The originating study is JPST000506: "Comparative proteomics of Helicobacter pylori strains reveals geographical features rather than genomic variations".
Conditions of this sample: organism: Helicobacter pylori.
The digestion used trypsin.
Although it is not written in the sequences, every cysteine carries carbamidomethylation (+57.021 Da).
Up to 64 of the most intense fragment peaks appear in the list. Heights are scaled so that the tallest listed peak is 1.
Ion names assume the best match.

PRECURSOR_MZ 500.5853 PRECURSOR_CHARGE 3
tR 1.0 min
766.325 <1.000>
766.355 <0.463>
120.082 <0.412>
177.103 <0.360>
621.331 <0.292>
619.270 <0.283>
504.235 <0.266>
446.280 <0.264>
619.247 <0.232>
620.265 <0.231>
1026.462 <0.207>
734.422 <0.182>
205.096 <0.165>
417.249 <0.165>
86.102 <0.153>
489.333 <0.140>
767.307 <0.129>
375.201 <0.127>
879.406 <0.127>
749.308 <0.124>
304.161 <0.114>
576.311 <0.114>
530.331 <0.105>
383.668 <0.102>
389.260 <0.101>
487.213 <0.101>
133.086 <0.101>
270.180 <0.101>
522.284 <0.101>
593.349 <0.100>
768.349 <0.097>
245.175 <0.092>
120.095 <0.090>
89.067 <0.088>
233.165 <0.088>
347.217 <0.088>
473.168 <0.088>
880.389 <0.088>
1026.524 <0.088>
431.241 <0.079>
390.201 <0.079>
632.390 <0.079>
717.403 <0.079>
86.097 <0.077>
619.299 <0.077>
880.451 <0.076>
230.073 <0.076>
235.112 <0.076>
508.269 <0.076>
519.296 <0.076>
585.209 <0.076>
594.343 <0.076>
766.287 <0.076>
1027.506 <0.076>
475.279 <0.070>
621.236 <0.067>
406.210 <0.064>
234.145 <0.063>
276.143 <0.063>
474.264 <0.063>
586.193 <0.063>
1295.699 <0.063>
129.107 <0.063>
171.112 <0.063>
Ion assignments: y3 (390.201) | y4 (504.235) | y5 (619.270) | y6 (766.325) | y6²⁺ (383.668) | y7 (879.406) | y8 (1026.462) | b2 (205.096) | b4 (375.201) | b5 (474.264) | b6 (621.331) | b7 (734.422) | y4-NH3 (487.213) | y6-NH3 (749.308) | a2 (177.103) | int(LG) (171.112) | int(DN) (230.073) | int(LGV) (270.180) | int(GVF) (304.161) | immonium L/I (86.097) | immonium F (120.082)
Call: GFLGVFLFDNNEK
Chance of being right: 99%
Elemental formula: C71H102N16O20 | Error: -7.7 ppm | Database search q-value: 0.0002 | Precursor neutral mass: 1498.734 Da